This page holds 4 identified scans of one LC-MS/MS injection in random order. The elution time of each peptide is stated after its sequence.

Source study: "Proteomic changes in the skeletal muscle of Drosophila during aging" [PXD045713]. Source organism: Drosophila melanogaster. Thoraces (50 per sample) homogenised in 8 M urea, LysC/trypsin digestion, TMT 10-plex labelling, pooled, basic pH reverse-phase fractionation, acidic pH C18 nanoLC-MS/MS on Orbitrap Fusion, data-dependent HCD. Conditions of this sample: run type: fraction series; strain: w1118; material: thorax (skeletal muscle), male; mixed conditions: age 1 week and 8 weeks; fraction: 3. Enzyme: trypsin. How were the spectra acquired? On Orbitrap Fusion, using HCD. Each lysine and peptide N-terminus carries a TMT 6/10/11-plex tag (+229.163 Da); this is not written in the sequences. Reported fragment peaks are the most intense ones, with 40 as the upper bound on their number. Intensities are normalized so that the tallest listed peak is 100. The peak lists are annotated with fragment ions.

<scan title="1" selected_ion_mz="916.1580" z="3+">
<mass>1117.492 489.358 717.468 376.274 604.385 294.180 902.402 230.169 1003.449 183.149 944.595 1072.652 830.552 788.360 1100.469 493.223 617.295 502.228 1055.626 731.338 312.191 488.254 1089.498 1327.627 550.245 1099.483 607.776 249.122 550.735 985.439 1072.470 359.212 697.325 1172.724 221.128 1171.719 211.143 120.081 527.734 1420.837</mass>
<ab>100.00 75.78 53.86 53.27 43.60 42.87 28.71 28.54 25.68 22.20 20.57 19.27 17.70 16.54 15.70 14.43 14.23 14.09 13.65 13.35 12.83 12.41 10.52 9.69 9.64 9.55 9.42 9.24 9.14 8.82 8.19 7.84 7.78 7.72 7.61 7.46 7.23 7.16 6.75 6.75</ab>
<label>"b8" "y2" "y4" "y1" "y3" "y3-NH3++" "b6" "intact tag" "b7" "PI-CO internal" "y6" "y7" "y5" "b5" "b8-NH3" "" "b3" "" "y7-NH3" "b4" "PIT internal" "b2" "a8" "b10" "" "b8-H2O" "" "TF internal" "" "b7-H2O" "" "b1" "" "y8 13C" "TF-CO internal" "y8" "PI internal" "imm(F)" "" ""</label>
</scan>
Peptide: EEENGNTNPITFVQNLLDLK
Estimated confidence: 0.99
Competing matches: nothing close
Retention time: 146.0 min

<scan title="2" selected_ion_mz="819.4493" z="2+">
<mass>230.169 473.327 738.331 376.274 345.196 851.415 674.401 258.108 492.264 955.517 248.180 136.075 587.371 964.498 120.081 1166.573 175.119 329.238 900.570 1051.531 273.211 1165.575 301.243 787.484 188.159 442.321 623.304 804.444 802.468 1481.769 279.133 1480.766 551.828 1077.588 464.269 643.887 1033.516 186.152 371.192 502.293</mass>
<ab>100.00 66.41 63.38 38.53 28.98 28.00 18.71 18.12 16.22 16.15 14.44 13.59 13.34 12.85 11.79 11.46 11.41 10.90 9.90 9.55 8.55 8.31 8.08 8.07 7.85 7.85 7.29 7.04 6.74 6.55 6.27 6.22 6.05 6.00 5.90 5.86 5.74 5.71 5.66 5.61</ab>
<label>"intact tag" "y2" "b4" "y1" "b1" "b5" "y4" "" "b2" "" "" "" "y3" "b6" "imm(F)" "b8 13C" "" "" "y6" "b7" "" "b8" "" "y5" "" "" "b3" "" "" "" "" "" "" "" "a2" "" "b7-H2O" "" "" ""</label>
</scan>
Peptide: DFMDLLSNPK
Estimated confidence: 0.99
Competing matches: nothing close
Retention time: 111.6 min

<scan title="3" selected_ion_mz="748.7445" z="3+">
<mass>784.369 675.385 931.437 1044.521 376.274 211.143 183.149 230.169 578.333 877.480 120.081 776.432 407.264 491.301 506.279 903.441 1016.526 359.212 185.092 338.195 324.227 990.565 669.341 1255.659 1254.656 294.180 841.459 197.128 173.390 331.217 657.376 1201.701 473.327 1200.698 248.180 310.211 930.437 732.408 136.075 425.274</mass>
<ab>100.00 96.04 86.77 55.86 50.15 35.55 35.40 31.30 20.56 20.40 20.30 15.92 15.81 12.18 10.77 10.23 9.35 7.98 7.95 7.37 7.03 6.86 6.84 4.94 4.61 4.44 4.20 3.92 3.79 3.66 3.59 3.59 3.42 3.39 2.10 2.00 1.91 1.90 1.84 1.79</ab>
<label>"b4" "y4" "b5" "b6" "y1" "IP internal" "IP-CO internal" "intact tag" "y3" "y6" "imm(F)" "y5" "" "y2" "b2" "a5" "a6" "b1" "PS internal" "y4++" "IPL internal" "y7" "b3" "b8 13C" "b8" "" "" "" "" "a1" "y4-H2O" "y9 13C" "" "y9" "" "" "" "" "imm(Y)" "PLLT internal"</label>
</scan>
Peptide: EFYDFIPLLTTPSDK
Estimated confidence: 0.99
Competing matches: nothing close
Retention time: 141.8 min

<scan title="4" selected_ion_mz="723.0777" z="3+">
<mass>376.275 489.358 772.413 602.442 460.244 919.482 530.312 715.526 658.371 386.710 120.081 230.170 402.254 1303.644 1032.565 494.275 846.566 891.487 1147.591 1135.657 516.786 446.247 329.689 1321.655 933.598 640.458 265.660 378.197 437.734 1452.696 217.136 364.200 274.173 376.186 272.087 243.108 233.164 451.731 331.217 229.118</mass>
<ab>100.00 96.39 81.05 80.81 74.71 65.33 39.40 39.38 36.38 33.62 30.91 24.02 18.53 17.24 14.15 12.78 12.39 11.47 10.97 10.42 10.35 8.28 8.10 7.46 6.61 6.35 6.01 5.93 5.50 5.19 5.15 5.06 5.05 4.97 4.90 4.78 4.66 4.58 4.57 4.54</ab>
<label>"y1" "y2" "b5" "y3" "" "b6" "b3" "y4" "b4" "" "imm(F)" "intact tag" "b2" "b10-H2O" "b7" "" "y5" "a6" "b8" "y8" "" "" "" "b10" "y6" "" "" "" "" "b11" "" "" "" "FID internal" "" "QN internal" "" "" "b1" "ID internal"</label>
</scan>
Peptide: TAQQNFIDSSMILLK
Estimated confidence: 0.99
Competing matches: nothing close
Retention time: 122.2 min